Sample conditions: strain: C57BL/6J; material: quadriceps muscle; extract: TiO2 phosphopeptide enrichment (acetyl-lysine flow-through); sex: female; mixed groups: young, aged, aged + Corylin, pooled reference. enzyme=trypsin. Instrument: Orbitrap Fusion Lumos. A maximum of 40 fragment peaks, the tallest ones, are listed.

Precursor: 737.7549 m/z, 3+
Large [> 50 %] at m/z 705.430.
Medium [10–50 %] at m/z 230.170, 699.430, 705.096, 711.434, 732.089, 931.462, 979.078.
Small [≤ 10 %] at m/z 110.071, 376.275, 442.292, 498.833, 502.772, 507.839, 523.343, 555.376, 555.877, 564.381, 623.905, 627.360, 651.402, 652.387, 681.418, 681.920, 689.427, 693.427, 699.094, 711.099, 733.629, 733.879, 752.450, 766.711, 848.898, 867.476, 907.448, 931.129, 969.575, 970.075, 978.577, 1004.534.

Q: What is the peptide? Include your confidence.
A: [+229.1629]-VNK[+229.1629]T[+79.9663]IIHDTQFK[+229.1629]
Estimated confidence: 99%
Lower-ranked matches: none close

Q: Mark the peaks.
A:
110.071 → Imm-H
230.170 → whole tag
376.275 → y1
442.292 → b4-H3PO4++
498.833 → b5-H3PO4++
502.772 → y6++
523.343 → y2
555.376 → b6-H3PO4++
555.877 → b6-H3PO4++ M+1
623.905 → b7-H3PO4++
651.402 → y3
681.418 → b8-H3PO4++
681.920 → b8-H3PO4++ M+1
705.096 → precursor-H3PO4+++
752.450 → y4
867.476 → y5
1004.534 → y6

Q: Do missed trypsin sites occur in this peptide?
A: 1, C-terminal to K3.